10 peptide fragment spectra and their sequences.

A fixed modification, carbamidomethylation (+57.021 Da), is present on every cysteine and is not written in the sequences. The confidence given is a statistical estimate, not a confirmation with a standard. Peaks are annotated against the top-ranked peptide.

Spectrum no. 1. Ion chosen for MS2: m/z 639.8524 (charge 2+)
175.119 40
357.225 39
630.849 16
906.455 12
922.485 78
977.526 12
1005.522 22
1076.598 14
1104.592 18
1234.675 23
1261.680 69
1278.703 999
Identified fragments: 175.12 y1; 357.23 b3; 630.85 parent-H2O++; 906.46 b9; 922.49 y9; 977.53 a10; 1005.52 b10; 1076.60 a11; 1104.59 b11; 1278.70 parent
Interpretation: VTRPHGNSGVVR
Assignment confidence: 0.90
Alternatives: none close
Calculated monoisotopic mass: 1277.6953 Da; Bonds covered: 4 of 11; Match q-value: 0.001

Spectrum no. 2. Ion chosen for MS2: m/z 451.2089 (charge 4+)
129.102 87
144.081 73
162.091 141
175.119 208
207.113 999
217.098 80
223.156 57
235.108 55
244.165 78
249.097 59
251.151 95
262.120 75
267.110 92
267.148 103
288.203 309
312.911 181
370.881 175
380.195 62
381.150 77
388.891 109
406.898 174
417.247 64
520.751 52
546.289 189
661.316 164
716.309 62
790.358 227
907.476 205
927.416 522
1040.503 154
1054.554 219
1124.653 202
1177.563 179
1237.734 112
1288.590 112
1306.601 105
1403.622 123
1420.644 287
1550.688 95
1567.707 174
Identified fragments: 175.12 y1; 207.11 a2; 217.10 b2-H2O; 223.16 internal HL-CO; 235.11 b2; 249.10 internal EH-H2O; 251.15 internal HL; 262.12 internal FN; 267.11 internal EH; 288.20 y2; 380.20 internal EHL; 381.15 internal NEH; 417.25 y3; 520.75 y8++; 546.29 y4; 661.32 y5; 790.36 y6; 927.42 y7; 1040.50 y8; 1177.56 y9; 1288.59 y10-H2O; 1306.60 y10; 1403.62 y11-NH3; 1420.64 y11; 1550.69 y12-NH3; 1567.71 y12
Interpretation: SFFNEHLHEDEEIR
Assignment confidence: 0.99
Alternatives: none close
Calculated monoisotopic mass: 1800.8067 Da; Bonds covered: 12 of 13; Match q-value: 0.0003; From protein: Acireductone dioxygenase (ADI1, A0A366Q775)

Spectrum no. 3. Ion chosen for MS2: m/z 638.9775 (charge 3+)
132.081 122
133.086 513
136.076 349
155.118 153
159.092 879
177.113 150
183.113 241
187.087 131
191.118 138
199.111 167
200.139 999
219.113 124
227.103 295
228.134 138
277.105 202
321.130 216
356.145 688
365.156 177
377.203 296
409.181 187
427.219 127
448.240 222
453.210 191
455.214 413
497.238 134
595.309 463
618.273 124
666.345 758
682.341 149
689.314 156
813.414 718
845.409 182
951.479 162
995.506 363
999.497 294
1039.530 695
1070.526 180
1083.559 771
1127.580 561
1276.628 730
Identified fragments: 136.08 Y immonium; 159.09 W immonium; 191.12 internal FA-CO; 200.14 a2; 219.11 internal FA; 227.10 internal PE; 228.13 b2; 356.15 internal PEE; 377.20 y3; 448.24 y4; 455.21 internal PEEV; 595.31 y5; 618.27 internal PEEVY; 666.35 y6; 682.34 b6; 689.31 internal PEEVYA; 813.41 y7; 845.41 b7; 999.50 y8; 1070.53 y9
Interpretation: NLPEEVYAWFAFATEK
Assignment confidence: 0.99
Alternatives: none close
Calculated monoisotopic mass: 1913.9200 Da; Bonds covered: 9 of 15; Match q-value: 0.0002; From protein: 5-methyltetrahydropteroyltriglutamate--homocysteine S-methyltransferase (BJF96_g7492, A0A2J8FR33)

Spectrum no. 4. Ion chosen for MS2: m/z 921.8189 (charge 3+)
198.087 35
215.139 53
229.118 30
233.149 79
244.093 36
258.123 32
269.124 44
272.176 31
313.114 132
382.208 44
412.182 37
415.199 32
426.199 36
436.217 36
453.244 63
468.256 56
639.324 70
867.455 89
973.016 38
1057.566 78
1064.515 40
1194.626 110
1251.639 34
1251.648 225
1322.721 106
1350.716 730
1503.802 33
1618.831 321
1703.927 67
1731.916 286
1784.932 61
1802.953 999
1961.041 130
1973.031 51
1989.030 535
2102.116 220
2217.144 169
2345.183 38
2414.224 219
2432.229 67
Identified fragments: 215.14 y2-H2O; 229.12 internal ID; 233.15 y2; 244.09 internal DQ; 258.12 internal AW; 269.12 internal PGN; 382.21 internal PGNI; 415.20 internal WID; 453.24 internal PGNIA; 468.26 b4; 639.32 internal PGNIAW; 1057.57 b9; 1194.63 b10; 1251.65 b11; 1322.72 a12; 1350.72 b12; 1618.83 b15; 1703.93 a16; 1731.92 b16; 1784.93 b17-H2O; 1802.95 b17; 1961.04 a18; 1989.03 b18; 2102.12 b19; 2217.14 b20; 2345.18 b21; 2414.22 b22-H2O; 2432.23 b22
Interpretation: RPVDVFLTEHGVPGNIAWIDQSVLT
Assignment confidence: 0.99
Alternatives: none close
Calculated monoisotopic mass: 2762.4392 Da; Bonds covered: 14 of 24; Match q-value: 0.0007

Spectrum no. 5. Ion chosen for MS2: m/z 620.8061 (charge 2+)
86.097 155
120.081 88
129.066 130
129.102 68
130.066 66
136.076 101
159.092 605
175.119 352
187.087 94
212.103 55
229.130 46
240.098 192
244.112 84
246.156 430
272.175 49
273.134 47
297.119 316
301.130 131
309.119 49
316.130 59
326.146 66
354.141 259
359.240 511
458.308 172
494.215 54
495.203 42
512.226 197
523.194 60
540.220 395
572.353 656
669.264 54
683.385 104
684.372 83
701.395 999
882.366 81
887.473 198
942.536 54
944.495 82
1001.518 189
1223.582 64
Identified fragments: 86.10 L/I immonium; 159.09 W immonium; 175.12 y1; 212.10 a2; 229.13 y2-NH3; 240.10 b2; 246.16 y2; 297.12 b3; 301.13 internal GGW; 316.13 internal WE; 326.15 a4; 354.14 b4; 359.24 y3; 458.31 y4; 512.23 a5; 523.19 b5-NH3; 540.22 b5; 572.35 y5; 669.26 b6; 683.39 y6-H2O; 684.37 y6-NH3; 701.40 y6; 887.47 y7; 944.50 y8; 1001.52 y9
Interpretation: (-17.03)-QQGGWENVLAR
Assignment confidence: 0.99
Alternatives: none close
Calculated monoisotopic mass: 1239.5996 Da; Bonds covered: 9 of 10; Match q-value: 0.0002

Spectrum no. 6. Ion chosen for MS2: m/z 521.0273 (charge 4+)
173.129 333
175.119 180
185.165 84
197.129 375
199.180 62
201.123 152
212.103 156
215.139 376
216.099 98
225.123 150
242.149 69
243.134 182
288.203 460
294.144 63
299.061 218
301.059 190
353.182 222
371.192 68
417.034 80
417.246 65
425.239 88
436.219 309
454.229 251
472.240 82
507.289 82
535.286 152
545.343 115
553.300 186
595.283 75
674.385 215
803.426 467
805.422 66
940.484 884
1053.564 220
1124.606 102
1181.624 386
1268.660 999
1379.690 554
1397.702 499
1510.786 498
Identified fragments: 173.13 internal TV-CO; 175.12 y1; 201.12 internal TV; 215.14 a2; 216.10 internal SGA; 225.12 b2-H2O; 242.15 internal LQ; 243.13 b2; 288.20 y2; 353.18 b3-H2O; 371.19 b3; 417.25 y3; 454.23 b4-H2O; 472.24 b4; 545.34 y4; 553.30 b5-H2O; 674.39 y5; 803.43 y6; 940.48 y7; 1053.56 y8; 1124.61 y9; 1181.62 y10; 1268.66 y11; 1379.69 y12-H2O; 1397.70 y12; 1510.79 y13
Interpretation: ELQTVLESGALHEEKELR
Assignment confidence: 0.99
Alternatives: none close
Calculated monoisotopic mass: 2080.0800 Da; Bonds covered: 16 of 17; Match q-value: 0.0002

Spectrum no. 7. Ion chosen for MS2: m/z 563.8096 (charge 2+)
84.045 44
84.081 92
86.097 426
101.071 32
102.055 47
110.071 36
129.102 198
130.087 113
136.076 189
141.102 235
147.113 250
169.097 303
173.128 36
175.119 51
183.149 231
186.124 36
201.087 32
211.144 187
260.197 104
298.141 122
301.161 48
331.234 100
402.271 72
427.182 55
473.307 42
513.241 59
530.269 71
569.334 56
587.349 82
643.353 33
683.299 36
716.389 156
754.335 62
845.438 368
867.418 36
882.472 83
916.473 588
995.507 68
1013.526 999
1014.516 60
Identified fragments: 84.05 E-H2O immonium; 84.08 K-NH3 immonium; 86.10 L/I immonium; 102.06 E immonium; 129.10 y1-H2O; 130.09 y1-NH3; 141.10 internal PA-CO; 147.11 y1; 169.10 internal PA; 183.15 a2; 201.09 internal AE; 211.14 b2; 260.20 y2; 298.14 internal PAE; 331.23 y3; 402.27 y4; 427.18 internal PAEE; 473.31 y5; 587.35 y6; 716.39 y7; 845.44 y8; 867.42 b9; 916.47 y9; 995.51 y10-H2O; 1013.53 y10
Interpretation: LPAEENAAALK
Assignment confidence: 0.99
Alternatives: none close
Calculated monoisotopic mass: 1125.6030 Da; Bonds covered: 10 of 10; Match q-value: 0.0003; From protein: L-arabinitol 4-dehydrogenase (BJF96_g8666, A0A2J8BTK9)

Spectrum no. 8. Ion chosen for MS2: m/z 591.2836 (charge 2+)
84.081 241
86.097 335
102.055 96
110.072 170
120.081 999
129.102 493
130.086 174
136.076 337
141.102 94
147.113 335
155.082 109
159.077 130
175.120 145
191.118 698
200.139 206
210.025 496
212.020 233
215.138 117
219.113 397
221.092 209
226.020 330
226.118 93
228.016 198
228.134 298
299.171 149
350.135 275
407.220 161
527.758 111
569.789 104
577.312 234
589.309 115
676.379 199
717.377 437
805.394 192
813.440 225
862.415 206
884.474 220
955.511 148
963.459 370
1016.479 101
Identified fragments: 84.08 K-NH3 immonium; 86.10 L/I immonium; 120.08 F immonium; 129.10 y1-H2O; 130.09 y1-NH3; 147.11 y1; 191.12 a2; 219.11 b2; 805.39 y7; 862.42 y8; 963.46 y9; 1016.48 y10-H2O
Interpretation: FATGGCDNLVK
Assignment confidence: 0.90
Alternatives: none close
Calculated monoisotopic mass: 1180.5547 Da; Bonds covered: 4 of 10; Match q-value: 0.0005; From protein: Protein transport protein SEC13 (BJF96_g3042, A0A2J8EPU7)

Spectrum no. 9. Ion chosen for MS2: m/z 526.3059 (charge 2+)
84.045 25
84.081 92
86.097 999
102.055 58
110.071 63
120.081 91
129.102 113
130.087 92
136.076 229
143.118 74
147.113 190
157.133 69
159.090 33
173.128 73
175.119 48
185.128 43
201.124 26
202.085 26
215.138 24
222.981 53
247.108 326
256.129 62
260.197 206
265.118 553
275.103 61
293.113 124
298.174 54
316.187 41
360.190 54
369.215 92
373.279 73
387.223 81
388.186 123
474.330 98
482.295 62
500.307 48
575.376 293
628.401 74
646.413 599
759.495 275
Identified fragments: 84.05 E-H2O immonium; 84.08 K-NH3 immonium; 86.10 L/I immonium; 102.06 a1; 129.10 y1-H2O; 130.09 y1-NH3; 136.08 Y immonium; 147.11 y1; 157.13 internal LA-CO; 185.13 internal LA; 215.14 internal TL; 260.20 y2; 265.12 a2; 275.10 b2-H2O; 293.11 b2; 298.17 internal TTL-H2O; 316.19 internal TTL; 373.28 y3; 387.22 internal LATT; 388.19 b3-H2O; 474.33 y4; 575.38 y5; 628.40 y6-H2O; 646.41 y6; 759.50 y7
Interpretation: EYLATTLLK
Assignment confidence: 0.99
Alternatives: none close
Calculated monoisotopic mass: 1050.5961 Da; Bonds covered: 7 of 8; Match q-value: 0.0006; From protein: Activator of Hsp90 ATPase AHSA1-like N-terminal domain-containing protein (BJF96_g2998, A0A2J8EUH5)

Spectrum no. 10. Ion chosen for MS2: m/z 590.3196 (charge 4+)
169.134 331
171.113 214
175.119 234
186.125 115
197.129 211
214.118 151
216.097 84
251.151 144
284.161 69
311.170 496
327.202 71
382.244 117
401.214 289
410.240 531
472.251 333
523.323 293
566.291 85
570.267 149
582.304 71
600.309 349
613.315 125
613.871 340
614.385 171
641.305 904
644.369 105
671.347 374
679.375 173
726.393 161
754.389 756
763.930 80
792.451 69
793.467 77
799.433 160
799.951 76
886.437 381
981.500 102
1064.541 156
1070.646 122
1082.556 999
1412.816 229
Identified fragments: 169.13 internal PV-CO; 171.11 internal LG; 175.12 y1; 186.13 internal VN-CO; 197.13 internal PV; 214.12 internal VN; 216.10 internal SQ; 251.15 b2; 284.16 internal PVS; 311.17 internal PVN; 327.20 internal NVI; 401.21 y3; 410.24 internal PVNV; 472.25 y4; 523.32 internal PVNVI; 570.27 b5; 600.31 y5; 641.31 b6; 671.35 y6; 726.39 a7; 754.39 b7; 886.44 y8; 1082.56 y10
Interpretation: HLGFDAIPVNVIPVSQAQAPER
Assignment confidence: 0.99
Alternatives: none close
Calculated monoisotopic mass: 2357.2492 Da; Bonds covered: 11 of 21; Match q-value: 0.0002; From protein: 40S ribosomal protein S17 (BJF96_g8573, A0A2J8BTM0)

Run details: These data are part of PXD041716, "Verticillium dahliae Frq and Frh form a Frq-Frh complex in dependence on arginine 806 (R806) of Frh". Sample organism: Verticillium dahliae JR2. Mycelia grown 2 days in simulated xylem medium in light; GFP-trap pull-down; chloroform-methanol extraction; trypsin digestion with RapiGest; StageTip cleanup; LC-MS/MS on Q Exactive HF (HCD); MaxQuant/Perseus label-free analysis. Digestion: trypsin. The data come from Q Exactive HF. Where isotope peaks gave a fragment's charge, it was converted to its singly charged m/z.